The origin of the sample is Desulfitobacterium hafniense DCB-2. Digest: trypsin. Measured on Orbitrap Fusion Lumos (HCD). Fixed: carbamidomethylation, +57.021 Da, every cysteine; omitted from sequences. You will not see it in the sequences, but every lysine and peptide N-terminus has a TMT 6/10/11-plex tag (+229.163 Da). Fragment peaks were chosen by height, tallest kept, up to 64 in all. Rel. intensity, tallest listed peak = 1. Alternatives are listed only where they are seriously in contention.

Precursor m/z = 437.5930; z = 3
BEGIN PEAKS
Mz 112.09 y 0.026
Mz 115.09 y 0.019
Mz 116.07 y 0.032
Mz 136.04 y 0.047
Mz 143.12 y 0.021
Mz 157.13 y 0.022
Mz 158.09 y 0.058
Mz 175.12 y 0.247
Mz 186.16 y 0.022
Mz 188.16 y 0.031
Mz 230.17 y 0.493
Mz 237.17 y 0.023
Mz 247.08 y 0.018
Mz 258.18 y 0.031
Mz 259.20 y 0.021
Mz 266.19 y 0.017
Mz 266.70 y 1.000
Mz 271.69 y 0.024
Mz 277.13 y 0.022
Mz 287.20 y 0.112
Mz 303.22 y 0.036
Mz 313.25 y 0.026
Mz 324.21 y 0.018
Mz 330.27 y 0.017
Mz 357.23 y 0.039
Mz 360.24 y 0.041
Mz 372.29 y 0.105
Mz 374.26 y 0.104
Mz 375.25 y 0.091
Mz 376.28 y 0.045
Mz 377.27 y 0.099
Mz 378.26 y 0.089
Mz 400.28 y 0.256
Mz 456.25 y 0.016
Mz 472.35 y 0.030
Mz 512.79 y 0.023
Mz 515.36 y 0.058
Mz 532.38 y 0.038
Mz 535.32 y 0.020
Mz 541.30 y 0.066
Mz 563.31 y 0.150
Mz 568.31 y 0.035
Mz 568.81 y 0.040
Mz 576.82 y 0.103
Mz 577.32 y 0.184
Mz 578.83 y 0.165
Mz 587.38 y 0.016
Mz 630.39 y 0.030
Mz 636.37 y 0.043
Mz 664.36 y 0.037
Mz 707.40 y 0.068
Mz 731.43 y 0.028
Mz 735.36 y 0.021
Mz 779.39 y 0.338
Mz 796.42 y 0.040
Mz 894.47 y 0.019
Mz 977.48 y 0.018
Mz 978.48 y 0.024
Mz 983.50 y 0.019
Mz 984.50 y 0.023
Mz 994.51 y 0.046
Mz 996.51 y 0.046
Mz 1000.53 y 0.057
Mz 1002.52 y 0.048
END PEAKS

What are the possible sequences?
{"GLM(diox)TDKR": "strong"}

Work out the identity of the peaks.
y(2)(2+): 266.70
cleaved tag: 230.17
b(5): 779.39
b(2): 400.28
y(1): 175.12
b(3): 563.31
b(1): 287.20
a(2): 372.29
y(2)-NH3: 515.36
y(1)-NH3: 158.09
a(4): 636.37
y(2): 532.38
b(4): 664.36
y(2)-NH3(2+): 258.18
y(3)-NH3: 630.39
y(4)-NH3: 731.43
imm R-NH3: 112.09
y(6)(2+): 512.79
internal LM(diox): 277.13
a(1): 259.20
a(3): 535.32
y(5)-NH3: 894.47
y(3)(2+): 324.21
y(5)(2+): 456.25

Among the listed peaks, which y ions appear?
y1, y2, y3, y5 and y6.